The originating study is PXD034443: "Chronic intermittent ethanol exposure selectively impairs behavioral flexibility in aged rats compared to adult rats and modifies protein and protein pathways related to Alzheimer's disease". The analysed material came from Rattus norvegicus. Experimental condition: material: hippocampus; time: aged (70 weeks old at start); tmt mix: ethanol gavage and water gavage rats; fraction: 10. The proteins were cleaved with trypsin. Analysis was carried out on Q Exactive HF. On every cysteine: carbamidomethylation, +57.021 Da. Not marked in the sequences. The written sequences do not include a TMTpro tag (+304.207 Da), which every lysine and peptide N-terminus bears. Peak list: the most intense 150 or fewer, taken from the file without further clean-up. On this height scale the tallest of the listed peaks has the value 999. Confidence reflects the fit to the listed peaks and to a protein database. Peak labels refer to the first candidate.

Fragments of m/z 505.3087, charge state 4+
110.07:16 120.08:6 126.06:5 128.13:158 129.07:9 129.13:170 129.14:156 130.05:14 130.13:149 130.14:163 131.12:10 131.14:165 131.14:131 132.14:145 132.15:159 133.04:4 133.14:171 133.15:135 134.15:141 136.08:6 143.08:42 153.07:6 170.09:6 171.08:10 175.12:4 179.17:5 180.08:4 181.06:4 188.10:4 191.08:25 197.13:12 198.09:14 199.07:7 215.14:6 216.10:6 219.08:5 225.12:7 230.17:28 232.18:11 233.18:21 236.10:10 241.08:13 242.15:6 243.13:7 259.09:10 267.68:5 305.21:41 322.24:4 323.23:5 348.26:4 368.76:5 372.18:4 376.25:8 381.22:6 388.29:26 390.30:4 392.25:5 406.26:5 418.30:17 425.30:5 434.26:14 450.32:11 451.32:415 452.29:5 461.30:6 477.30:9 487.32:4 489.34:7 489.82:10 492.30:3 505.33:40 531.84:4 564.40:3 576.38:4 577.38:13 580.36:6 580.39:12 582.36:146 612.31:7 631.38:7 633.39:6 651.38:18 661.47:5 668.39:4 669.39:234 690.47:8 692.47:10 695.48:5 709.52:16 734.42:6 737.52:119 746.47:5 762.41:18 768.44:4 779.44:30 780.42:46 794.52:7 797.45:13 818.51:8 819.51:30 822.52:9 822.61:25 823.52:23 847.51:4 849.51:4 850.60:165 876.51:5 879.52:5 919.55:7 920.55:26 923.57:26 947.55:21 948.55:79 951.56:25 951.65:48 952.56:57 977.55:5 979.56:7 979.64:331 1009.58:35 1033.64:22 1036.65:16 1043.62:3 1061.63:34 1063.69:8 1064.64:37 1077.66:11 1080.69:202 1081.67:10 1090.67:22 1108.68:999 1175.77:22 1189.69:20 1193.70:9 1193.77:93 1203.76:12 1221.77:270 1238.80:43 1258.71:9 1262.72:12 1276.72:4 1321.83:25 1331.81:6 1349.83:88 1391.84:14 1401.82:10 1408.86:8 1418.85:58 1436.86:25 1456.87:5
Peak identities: tag reporter at 128.13; tag reporter at 129.13; tag reporter at 129.14; tag reporter at 130.13; tag reporter at 130.14; tag reporter at 131.14; tag reporter at 131.14; tag reporter at 132.14; tag reporter at 132.15; tag reporter at 133.14; tag reporter at 133.15; tag reporter at 134.15; QS-28 internal at 188.10; SM-28 internal at 191.08; QS-18 internal at 198.09; LE-28 internal at 215.14; QS internal at 216.10; SM internal at 219.08; LE-18 internal at 225.12; EE-18 internal at 241.08; LQ internal at 242.15; LE internal at 243.13; EE internal at 259.09; cleaved tag at 305.21; LEE internal at 372.18; y1 at 451.32; y2 at 582.36; y3-18 at 651.38; y3 at 669.39; a1 at 709.52; b1 at 737.52; y4-18 at 779.44; y4-17 at 780.42; y4 at 797.45; a2 at 822.61; b2 at 850.60; a3 at 951.65; b3 at 979.64; a4 at 1080.69; b4-18 at 1090.67; b4 at 1108.68; a5 at 1193.77; b5-18 at 1203.76; b5 at 1221.77; a6 at 1321.83; b6-18 at 1331.81; b6 at 1349.83; a7 at 1408.86; b7-18 at 1418.85; b7 at 1436.86
Call: KLEELQSMK - 99%
Mass error: -0.3 ppm; Explained intensity: 81%; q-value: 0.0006; Protein match: Protein piccolo (Pclo, Q9JKS6); Residues: 3201-3209; Protein's organism: Rattus norvegicus; Precursor neutral mass: 2017.206 Da